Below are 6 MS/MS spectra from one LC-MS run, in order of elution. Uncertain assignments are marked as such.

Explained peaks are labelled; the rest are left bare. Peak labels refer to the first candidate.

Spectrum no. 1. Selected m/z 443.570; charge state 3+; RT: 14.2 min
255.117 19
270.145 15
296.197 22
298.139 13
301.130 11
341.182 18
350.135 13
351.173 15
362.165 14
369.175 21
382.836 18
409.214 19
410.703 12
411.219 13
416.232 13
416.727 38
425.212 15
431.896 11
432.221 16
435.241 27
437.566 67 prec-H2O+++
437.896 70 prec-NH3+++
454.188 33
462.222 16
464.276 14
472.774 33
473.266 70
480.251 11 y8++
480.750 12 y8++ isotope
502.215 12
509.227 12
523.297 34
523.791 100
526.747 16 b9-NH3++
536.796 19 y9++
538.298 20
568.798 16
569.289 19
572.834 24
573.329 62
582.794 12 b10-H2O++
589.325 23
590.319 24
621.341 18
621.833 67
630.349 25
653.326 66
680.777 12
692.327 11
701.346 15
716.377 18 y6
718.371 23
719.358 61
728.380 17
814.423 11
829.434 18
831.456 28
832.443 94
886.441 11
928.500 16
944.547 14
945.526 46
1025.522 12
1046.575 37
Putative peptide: QQLDKDHFGIK
Chance of being right: 0.90
Cleavages seen: 3 of 10
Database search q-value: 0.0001
Order taken from the database: D4-K5, D6-K11

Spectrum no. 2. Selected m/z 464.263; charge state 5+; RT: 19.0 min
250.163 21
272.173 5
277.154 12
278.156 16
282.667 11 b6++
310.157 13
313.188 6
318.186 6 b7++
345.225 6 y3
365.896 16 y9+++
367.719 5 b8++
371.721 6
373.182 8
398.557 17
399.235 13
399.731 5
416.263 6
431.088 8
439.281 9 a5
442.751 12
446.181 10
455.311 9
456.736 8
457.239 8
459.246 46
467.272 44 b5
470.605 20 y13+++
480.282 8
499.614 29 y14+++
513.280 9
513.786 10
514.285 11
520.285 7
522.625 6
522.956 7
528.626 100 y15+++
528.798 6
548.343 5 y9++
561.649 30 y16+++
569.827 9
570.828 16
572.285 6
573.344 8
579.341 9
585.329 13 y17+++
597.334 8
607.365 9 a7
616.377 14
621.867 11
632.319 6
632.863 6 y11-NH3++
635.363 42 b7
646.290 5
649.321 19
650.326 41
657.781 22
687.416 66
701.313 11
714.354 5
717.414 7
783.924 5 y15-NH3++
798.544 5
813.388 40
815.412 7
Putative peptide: ARPAAPAVSSGAADERVPLRGLR
Chance of being right: 0.90
Cleavages seen: 8 of 22
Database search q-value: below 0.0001
Order taken from the database: A1-A5, G11-D14, E15-R20, G21-R23
Likely co-fragmented peptide: LQASLAGLR/2 at m/z 464.78, with 313.188 is b3 | 416.263 is y4 | 616.377 is y6 | 687.416 is y7

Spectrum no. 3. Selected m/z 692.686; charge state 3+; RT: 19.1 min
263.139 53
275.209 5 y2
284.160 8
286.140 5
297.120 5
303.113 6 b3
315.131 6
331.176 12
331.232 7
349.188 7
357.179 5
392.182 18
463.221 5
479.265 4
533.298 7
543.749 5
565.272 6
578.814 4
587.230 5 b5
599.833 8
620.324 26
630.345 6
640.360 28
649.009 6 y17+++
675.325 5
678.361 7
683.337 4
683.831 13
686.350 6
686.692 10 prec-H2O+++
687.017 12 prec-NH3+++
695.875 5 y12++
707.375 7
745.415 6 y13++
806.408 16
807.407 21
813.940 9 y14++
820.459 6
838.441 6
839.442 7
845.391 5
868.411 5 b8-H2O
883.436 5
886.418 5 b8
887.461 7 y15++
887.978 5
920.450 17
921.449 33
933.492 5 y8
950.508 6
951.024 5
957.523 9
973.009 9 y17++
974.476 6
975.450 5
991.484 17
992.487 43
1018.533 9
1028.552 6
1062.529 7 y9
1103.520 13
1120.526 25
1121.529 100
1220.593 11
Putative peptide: MGNFHVSIKEEDEATLKK
Chance of being right: 0.90
Cleavages seen: 9 of 17
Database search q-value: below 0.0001
Order taken from the database: G2-N3, S7-I8, E11-L16
Likely co-fragmented peptide: YVEANWSSDAIK/2 at m/z 691.83, with 263.139 is b2 | 331.232 is y3 | 392.182 is b3 | 463.221 is b4 | 620.324 is y6 | 806.408 is y7 | 920.450 is y8 | 991.484 is y9 | 1120.526 is y10

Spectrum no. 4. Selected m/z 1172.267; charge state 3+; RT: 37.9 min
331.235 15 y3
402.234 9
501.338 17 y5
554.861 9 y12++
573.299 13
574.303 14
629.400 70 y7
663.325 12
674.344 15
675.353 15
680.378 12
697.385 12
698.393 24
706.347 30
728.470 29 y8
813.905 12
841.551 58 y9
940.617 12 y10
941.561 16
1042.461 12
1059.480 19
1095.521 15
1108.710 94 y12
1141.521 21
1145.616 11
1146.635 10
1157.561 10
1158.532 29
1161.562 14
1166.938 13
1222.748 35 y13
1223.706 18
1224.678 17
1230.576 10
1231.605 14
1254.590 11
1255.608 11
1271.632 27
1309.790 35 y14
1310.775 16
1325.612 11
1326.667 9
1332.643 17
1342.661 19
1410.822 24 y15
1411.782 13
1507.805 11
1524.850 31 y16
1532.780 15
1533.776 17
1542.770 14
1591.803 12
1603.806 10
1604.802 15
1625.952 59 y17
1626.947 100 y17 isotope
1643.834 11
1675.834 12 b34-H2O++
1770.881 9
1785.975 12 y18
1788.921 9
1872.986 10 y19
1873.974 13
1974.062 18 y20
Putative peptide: [Gln->pyro-Glu]-QSYQM[Oxidation]GHGAVVIASITSC[Carbamidomethyl]TNTSNPAVLVGAGILAK
Chance of being right: 0.90
Cleavages seen: 15 of 34
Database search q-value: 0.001
From protein: Aconitate hydratase (BHS09_06725, A0AAE6KQZ1)
Residues: 435-469
Order taken from the database: Q1-I15, P24-A25, G29-A30, G31-I32, L33-K35

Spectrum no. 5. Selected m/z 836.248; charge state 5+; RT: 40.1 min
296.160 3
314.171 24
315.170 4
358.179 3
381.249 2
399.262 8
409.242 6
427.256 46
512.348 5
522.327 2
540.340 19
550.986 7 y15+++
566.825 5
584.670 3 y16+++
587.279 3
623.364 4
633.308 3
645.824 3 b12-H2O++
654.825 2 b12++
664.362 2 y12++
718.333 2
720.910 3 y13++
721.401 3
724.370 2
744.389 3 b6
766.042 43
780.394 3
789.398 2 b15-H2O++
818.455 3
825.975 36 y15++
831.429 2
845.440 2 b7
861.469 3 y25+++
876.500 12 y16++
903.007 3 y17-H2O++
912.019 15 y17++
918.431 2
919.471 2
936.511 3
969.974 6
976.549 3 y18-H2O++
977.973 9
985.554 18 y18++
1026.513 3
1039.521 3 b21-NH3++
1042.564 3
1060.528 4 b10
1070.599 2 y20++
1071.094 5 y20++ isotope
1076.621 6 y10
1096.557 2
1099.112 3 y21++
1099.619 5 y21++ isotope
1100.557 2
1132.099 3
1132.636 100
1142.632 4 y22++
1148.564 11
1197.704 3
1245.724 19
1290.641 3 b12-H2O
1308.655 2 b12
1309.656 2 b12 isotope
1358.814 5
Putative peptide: LKMEELTGGTFTISSLGQSGGLFATPIINHPEVGILGVHR
Chance of being right: 0.90
Cleavages seen: 15 of 39
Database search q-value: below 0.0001
Order taken from the database: L1-L6, G8-T10, F11-T12, I13-S15, L16-Q18, G21-L22, P26-I27, N29-H30, P31-R40
Likely co-fragmented peptide: EALIIPVVITVYADR/2 at m/z 836.49, with 314.171 is b3 | 427.256 is b4 | 540.340 is b5 | 936.511 is y8 | 1132.636 is y10 | 1245.724 is y11

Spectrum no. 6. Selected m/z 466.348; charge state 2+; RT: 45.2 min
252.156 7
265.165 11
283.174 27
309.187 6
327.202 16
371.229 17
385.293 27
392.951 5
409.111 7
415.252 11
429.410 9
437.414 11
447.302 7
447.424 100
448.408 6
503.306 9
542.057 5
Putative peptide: none found

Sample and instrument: Derived from Myxococcus xanthus. Recorded for this sample: material: cells; treatment: biotin 100 µM and cephalexin 35 µg/ml; time: 4 h; medium: 1% CTT liquid medium; extract: streptavidin enrichment of biotinylated proteins, on-bead tryptic digest. The digest was prepared with trypsin. Instrument: Orbitrap Exploris 480; fragmentation: HCD.